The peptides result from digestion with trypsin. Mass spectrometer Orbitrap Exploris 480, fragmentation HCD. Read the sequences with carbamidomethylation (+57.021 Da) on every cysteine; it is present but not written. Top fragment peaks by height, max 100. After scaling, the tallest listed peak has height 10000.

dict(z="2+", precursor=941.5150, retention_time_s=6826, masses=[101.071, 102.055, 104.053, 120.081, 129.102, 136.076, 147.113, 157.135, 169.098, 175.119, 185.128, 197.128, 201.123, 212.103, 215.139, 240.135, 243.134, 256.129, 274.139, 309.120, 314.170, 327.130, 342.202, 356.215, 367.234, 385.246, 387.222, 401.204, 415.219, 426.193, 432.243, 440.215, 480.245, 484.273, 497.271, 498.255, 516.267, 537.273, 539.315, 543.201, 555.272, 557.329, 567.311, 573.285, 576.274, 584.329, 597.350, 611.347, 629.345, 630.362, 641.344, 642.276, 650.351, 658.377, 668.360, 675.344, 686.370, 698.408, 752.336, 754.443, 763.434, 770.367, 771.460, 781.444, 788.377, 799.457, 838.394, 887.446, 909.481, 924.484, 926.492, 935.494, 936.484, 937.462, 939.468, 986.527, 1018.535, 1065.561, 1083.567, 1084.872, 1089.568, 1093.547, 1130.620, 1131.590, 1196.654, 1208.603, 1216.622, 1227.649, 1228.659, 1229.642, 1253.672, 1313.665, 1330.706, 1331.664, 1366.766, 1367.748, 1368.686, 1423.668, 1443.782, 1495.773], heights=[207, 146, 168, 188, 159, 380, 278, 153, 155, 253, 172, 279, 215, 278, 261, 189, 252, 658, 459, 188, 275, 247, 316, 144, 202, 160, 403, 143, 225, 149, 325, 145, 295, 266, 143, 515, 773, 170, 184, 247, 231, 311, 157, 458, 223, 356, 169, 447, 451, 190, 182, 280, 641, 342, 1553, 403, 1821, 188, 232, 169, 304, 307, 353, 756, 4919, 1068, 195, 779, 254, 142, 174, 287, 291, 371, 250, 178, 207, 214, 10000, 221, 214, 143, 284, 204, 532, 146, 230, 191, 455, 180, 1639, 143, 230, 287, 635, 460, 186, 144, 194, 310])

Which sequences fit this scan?
1. TTALELGIPVVPGSDGEVK | 0.99

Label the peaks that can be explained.
y11 at 1083.567 | y8 at 788.377 | b7 at 686.370 | y13 at 1253.672 | b7-H2O at 668.360 | b8 at 799.457 | y9 at 887.446 | b5 at 516.267 | b8-H2O at 781.444 | b3-H2O at 256.129 | y14 at 1366.766 | y12 at 1196.654 | b5-H2O at 498.255 | b3 at 274.139 | b6 at 629.345 | b6-H2O at 611.347 | b4 at 387.222 | a8 at 771.460 | a7 at 658.377 | y4 at 432.243 | y8-H2O at 770.367 | int PV at 197.128 | y1 at 147.113 | int ALE at 314.170 | int LE-CO at 215.139 | int LE at 243.134 | int PGSDGE at 543.201 | y4-NH3 at 415.219 | y11-H2O at 1065.561 | int GIPV at 367.234 | y10 at 986.527 | int AL at 185.128 | y1-H2O at 129.102 | int AL-CO at 157.135 | imm(E) at 102.055 | int LEL at 356.215

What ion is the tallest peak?
m/z 1083.567, ion y11, the last 11 residues (PVVPGSDGEVK), charge 1+.

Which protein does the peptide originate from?
Biotin carboxylase (accC1, Q1MHI3, Rhizobium johnstonii), residues 123 to 141 (not unique: other genes encoding it, 6).